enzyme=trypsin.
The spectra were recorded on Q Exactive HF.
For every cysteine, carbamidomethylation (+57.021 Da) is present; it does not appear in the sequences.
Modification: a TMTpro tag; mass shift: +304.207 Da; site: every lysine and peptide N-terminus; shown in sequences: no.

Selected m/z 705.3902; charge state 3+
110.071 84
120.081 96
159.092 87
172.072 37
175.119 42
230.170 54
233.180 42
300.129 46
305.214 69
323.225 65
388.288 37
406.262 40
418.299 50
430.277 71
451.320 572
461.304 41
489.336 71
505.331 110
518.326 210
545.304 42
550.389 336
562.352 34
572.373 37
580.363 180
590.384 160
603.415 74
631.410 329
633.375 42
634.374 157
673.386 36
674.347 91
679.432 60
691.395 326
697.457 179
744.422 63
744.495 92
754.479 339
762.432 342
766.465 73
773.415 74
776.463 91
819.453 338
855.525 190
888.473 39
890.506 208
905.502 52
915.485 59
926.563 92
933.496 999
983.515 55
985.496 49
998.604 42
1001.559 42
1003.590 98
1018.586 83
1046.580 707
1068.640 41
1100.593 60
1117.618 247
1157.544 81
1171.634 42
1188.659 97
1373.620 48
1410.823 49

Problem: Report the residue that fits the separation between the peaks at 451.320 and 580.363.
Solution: The match is glutamate (E): gap 129.043, residue mass 129.043.

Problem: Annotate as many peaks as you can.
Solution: 451.32 (y1 +K), 580.36 (y2 +E), 679.43 (y3 +V), 766.47 (y4 +S), 983.52 (y6 +GC), 418.30 (b1 +L), 489.34 (b2 +A), 590.38 (b3 +T), 776.46 (b4 +W), 890.51 (b5 +N), 1003.59 (b6 +L), 562.35 (y2-18), 572.37 (b3-18), 1171.63 (b8-17), 159.09 (W immonium), 305.21 (intact tag)

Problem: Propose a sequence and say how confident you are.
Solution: LATWNLQGCSVEK, probability 99%

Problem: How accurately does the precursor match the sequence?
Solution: Calculated m/z: 705.3902; error: 0.0 ppm.

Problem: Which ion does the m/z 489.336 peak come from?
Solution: Assignment for m/z 489.336: b2, i.e. the first 2 residues (LA), charge 1+.